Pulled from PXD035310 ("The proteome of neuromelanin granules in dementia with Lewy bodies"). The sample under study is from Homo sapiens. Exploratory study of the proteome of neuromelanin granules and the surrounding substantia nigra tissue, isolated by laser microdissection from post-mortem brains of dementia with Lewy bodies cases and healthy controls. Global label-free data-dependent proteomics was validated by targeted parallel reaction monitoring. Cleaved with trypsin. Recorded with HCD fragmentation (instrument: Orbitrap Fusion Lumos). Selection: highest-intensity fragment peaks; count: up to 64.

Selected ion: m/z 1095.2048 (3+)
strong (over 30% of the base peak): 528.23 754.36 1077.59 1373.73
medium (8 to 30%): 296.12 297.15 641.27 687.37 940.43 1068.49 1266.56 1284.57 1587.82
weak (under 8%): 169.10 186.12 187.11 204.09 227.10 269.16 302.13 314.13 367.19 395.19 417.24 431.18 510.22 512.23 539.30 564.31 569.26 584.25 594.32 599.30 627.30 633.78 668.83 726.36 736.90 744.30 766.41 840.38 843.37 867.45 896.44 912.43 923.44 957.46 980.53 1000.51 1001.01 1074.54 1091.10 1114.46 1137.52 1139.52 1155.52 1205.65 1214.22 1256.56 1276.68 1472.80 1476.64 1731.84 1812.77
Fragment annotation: y3 417.24 | y4 564.31 | y6 766.41 | y7 867.45 | y8 980.53 | y9 1077.59 | y9++ 539.30 | y10 1205.65 | y11 1276.68 | y12 1373.73 | y12++ 687.37 | y13 1472.80 | y13++ 736.90 | y14 1587.82 | y18++ 1000.51 | b4 512.23 | b5 641.27 | b6 754.36 | b7 940.43 | b8 1068.49 | b9 1155.52 | b10 1284.57 | y10-H2O++ 594.32 | b9-H2O 1137.52 | b10-H2O 1266.56 | a6 726.36 | a7 912.43 | a10 1256.56 | int. PA 169.10 | int. SV 187.11 | int. PE 227.10 | int. SEP-H2O 296.12 | int. PAQ 297.15 | int. SVD 302.13 | int. SEP 314.13 | int. ESVD 431.18 | int. PESVD 528.23 | int. PEDEI 584.25 | int. PESVDV 627.30 | y18++ iso1 1001.01
Sequence: [Carbamidomethyl]-IPEDEIWQSEPESVDVPAQPITTTFLER (fair, 75%)